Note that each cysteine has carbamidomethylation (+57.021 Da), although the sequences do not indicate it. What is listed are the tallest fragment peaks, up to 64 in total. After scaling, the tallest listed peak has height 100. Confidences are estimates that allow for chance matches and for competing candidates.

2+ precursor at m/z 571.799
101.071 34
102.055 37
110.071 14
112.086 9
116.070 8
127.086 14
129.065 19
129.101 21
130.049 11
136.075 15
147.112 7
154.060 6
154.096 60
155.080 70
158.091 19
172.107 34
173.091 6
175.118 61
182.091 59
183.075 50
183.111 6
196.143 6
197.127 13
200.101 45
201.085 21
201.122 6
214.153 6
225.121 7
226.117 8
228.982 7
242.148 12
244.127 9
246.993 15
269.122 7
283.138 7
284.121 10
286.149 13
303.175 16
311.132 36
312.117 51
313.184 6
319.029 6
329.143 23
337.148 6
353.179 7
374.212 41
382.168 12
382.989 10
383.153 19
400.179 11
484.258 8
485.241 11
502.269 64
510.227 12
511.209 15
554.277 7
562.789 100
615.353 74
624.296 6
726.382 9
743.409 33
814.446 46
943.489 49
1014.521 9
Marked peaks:
| m/z | ion |
|---|---|
| 101.071 | a1 |
| 102.055 | imm E |
| 112.086 | imm R-NH3 |
| 158.091 | y1-NH3 |
| 172.107 | a2 |
| 173.091 | int AE-CO |
| 175.118 | y1 |
| 182.091 | b2-H2O |
| 183.075 | b2-NH3 |
| 200.101 | b2 |
| 201.085 | int AE |
| 214.153 | int QI-CO |
| 242.148 | int QI |
| 286.149 | y2-NH3 |
| 303.175 | y2 |
| 311.132 | b3-H2O |
| 312.117 | b3-NH3 |
| 313.184 | int AQI |
| 329.143 | b3 |
| 374.212 | y3 |
| 382.168 | b4-H2O |
| 383.153 | b4-NH3 |
| 400.179 | b4 |
| 484.258 | y4-H2O |
| 485.241 | y4-NH3 |
| 502.269 | y4 |
| 510.227 | b5-H2O |
| 511.209 | b5-NH3 |
| 562.789 | precursor-H2O 2+ |
| 615.353 | y5 |
| 624.296 | b6-NH3 |
| 726.382 | y6-NH3 |
| 743.409 | y6 |
| 814.446 | y7 |
| 943.489 | y8 |
| 1014.521 | y9 |
Plausible peptides:
1) QAEAQIQAQR [confident, 99%]
Elemental formula: C46H79N17O17 | Matched intensity: 73% | Measured neutral mass: 1141.583 Da

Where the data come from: The sample originates from Brugia malayi. Worm lysis in SDS/DTT, FASP trypsin digestion, optional Fbs1-GYR N-glycopeptide enrichment, PNGase F deglycosylation in 18O water; nanoLC C18 (Aurora 25 cm) 180 min gradient, Q Exactive, top-10 stepped-energy HCD, technical triplicates. Sample details: material: microfilariae; time: microfilariae; treatment: PNGase F deglycosylation in 18O water; extract: total tryptic peptides (no enrichment). Digestion: trypsin. Mass spectrometer Q Exactive, fragmentation HCD.